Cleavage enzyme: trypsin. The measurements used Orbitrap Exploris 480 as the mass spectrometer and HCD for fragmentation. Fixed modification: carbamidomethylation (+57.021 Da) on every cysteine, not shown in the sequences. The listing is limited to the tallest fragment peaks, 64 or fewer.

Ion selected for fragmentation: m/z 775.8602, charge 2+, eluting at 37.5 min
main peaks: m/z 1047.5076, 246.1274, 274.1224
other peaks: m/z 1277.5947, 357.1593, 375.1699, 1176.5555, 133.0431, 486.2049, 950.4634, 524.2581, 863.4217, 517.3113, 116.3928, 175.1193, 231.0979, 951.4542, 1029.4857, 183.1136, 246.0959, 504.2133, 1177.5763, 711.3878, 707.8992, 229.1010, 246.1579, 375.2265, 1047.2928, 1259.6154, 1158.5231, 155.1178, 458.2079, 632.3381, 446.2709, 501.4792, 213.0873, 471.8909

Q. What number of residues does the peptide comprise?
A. 15 residues in total.

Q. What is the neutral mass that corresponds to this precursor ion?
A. The value is 1549.706 Da, the product of (m/z − 1.00728) and 2.

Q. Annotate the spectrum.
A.
| m/z | ion |
|---|---|
| 133.0431 | a1 |
| 175.1193 | y1 |
| 213.0873 | int(TE-H2O) |
| 231.0979 | int(TE) |
| 246.1274 | a2 |
| 274.1224 | b2 |
| 357.1593 | b3-H2O |
| 375.1699 | b3 |
| 446.2709 | y4 |
| 486.2049 | b4-H2O |
| 504.2133 | b4 |
| 517.3113 | y5 |
| 524.2581 | y11^2 |
| 632.3381 | y6 |
| 863.4217 | y9 |
| 950.4634 | y10 |
| 1047.5076 | y11 |
| 1176.5555 | y12 |
| 1277.5947 | y13 |

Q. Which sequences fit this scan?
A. CLTEPSSGSDAASIR (prob. 0.99)

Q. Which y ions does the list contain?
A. y1, y4, y5, y6, y9, y10, y11, y12 and y13.

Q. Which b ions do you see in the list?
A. b2, b3 and b4.

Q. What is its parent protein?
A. Very long-chain specific acyl-CoA dehydrogenase, mitochondrial (ACADVL, P49748), residues 215 to 229.